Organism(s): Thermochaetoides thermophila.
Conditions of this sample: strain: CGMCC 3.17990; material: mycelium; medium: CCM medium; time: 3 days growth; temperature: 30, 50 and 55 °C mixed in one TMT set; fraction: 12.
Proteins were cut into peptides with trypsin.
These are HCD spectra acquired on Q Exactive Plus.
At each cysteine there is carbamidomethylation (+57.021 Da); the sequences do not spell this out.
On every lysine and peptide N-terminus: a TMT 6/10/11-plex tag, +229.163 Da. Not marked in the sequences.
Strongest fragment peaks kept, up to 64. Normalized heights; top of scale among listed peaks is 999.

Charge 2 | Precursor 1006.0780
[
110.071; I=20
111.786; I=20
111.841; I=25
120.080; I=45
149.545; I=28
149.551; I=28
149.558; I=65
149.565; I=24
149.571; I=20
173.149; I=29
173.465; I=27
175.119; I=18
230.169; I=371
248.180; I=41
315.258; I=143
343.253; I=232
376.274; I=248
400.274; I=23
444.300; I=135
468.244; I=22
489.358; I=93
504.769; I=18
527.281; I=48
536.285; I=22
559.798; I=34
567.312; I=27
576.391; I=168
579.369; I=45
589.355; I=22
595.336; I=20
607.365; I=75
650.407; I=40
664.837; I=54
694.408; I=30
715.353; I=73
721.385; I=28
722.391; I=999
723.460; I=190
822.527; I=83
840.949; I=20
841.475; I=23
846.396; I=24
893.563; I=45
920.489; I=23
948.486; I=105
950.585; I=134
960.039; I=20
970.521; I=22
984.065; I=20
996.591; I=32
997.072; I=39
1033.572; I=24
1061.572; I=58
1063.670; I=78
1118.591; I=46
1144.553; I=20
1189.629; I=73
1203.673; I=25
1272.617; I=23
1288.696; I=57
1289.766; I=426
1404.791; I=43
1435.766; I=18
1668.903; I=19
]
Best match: ITYDPELGAVFSIK - 99%
Mods: only the fixed ones
Formula: C89[13C]8H153N17[15N]2O26
Cleavages seen: 12 of 13
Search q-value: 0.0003
From protein: Crh-like protein (CTHT_0040700, G0SA20)
Location: 66-79
Species: Chaetomium thermophilum
Stretches of unproven order: P5-E6
Annotated peaks: b4 (722.391), y10 (1289.766), tag ion (230.169), y1 (376.274), b1 (343.253), y4 (723.460), y3 (576.391), a1 (315.258), b2 (444.300), y7 (950.585), b6 (948.486), y2 (489.358), y5 (822.527), y8 (1063.670), b3 (607.365), b9 (1189.629), b7 (1061.572), b10 (1288.696), b8 (1118.591), y6 (893.563), immonium F (120.080), a3 (579.369), y11 (1404.791), precursor-H2O 2+ (997.072), PELGAV internal (567.312), a7 (1033.572), a6 (920.489), PELGA internal (468.244), b3-H2O (589.355), y13 (1668.903), b11 (1435.766)